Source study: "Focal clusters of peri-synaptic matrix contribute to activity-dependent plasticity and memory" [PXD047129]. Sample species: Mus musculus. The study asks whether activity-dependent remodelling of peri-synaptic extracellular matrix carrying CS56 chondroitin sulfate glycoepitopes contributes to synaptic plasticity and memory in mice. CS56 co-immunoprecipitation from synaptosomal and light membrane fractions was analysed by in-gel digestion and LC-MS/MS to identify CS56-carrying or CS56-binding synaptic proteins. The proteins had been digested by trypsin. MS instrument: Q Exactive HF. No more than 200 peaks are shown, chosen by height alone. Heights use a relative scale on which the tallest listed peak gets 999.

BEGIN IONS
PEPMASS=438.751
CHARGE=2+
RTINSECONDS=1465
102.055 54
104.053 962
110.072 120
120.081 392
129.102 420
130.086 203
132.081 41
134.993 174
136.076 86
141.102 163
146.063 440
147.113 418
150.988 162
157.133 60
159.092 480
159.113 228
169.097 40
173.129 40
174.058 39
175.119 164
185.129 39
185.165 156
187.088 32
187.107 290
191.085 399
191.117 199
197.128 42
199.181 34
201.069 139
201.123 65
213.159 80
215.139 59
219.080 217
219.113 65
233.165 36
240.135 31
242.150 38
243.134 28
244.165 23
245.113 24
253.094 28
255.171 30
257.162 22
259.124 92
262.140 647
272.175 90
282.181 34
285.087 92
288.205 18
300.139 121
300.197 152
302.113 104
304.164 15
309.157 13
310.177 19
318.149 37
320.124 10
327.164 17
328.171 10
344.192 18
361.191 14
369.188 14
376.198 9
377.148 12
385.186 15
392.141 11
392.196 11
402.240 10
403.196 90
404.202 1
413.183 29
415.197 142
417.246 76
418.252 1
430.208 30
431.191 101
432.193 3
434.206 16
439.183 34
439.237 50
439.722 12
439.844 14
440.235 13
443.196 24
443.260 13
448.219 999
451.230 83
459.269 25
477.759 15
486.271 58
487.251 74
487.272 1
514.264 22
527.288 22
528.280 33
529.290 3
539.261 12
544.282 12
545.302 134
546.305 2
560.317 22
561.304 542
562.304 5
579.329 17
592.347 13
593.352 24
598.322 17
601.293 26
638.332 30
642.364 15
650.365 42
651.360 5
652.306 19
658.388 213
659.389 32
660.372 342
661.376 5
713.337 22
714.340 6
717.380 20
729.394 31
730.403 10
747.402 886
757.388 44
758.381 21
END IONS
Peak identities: 102.055: imm E | 120.081: imm F | 175.119: y1 | 191.117: a2 | 219.113: b2 | 304.164: y2 | 417.246: y3 | 418.252: y3 13C | 527.288: y4-H2O | 528.280: y4-NH3 | 545.302: y4 | 546.305: y4 13C | 658.388: y5 | 659.389: y5 13C
Candidates:
1) AFLQLER - probable, 90%
Elemental formula: C40H65N11O11
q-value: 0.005
Order not shown by the fragments: A1-F2
Probably mixed in: MSVIWDK, 2+, precursor 439.73. Ions: 147.113: y1 | 219.080: b2 | 262.140: y2 | 318.149: b3 | 448.219: y3 | 561.304: y4 | 660.372: y5 | 747.402: y6